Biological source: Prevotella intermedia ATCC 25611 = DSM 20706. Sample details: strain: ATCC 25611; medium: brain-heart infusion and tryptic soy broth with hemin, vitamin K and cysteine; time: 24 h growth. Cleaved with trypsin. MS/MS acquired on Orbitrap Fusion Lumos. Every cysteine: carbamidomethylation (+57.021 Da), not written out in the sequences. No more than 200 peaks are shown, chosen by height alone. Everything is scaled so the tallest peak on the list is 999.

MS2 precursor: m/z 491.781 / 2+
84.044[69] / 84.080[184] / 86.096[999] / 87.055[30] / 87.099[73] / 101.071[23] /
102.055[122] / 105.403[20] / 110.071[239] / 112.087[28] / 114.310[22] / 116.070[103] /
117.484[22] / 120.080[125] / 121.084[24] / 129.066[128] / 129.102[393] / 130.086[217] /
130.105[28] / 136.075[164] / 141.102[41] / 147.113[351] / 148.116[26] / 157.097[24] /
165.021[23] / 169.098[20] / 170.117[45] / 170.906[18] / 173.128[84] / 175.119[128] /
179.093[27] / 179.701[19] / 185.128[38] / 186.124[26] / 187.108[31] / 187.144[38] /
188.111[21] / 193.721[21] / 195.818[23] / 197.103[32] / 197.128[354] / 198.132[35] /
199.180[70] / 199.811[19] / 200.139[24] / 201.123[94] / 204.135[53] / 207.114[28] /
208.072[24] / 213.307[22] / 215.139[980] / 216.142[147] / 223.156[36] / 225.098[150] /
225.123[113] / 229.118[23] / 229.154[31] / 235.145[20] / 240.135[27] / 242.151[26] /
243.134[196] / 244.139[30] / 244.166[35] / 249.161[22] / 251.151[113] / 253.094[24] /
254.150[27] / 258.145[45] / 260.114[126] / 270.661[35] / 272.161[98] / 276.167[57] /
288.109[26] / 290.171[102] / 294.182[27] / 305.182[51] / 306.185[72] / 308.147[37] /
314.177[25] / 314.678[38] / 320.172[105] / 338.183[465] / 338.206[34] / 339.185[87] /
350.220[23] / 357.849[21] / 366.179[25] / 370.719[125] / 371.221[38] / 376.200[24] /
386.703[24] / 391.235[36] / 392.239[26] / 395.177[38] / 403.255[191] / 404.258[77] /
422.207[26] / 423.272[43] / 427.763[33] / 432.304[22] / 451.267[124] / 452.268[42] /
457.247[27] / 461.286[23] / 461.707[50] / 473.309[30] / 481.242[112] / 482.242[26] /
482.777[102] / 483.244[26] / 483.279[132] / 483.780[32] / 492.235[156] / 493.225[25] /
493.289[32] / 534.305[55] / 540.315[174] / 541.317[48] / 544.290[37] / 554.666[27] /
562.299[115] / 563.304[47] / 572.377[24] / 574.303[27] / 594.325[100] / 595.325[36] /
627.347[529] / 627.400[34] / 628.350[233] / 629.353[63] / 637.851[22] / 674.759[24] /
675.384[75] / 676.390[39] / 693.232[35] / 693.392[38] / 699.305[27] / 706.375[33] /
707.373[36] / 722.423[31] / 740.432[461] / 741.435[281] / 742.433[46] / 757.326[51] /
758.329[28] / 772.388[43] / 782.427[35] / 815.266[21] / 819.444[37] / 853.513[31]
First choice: EIISHLE[+14.0157]K, highly likely
Mods: methylation on E7
Molecular formula: C44H75N11O14
Explained intensity: 67%
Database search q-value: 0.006
Measured neutral mass: 981.547 Da
Fragment ions: y1 (147.113) | y2 (290.171) | y3 (403.255) | y4 (540.315) | y4++ (270.661) | y5 (627.347) | y5++ (314.177) | y6 (740.432) | y6++ (370.719) | y7 (853.513) | b2 (243.134) | b6 (693.392) | y1-H2O (129.102) | y1-NH3 (130.086) | y2-H2O (272.161) | y6-H2O (722.423) | b2-H2O (225.123) | b3-H2O (338.206) | b5-H2O (562.299) | b6-H2O (675.384) | a1 (102.055) | a2 (215.139) | prec-H2O++ (482.777) | int(IS-CO) (173.128) | int(SH-CO) (197.103) | int(IS) (201.123) | int(HL-CO) (223.156) | int(SH) (225.098) | int(HL) (251.151) | int(ISH-H2O) (320.172) | int(ISH) (338.183) | int(IISH) (451.267) | int(SHLE[+14.0157]) (481.242) | immonium E-H2O (84.044) | immonium K-NH3 (84.080) | immonium L/I (86.096) | immonium H (110.071) | immonium L/I M+1 (87.099) | y1-H2O M+1 (130.105) | y1 M+1 (148.116) | a2 M+1 (216.142) | b2 M+1 (244.139) | int(ISH) M+1 (339.185) | y6++ M+1 (371.221) | y3 M+1 (404.258) | int(IISH) M+1 (452.268) | int(SHLE[+14.0157]) M+1 (482.242) | y4 M+1 (541.317) | b5-H2O M+1 (563.304) | y5 M+1 (628.350) | y5 M+2 (629.353) | b6-H2O M+1 (676.390) | y6 M+1 (741.435) | y6 M+2 (742.433)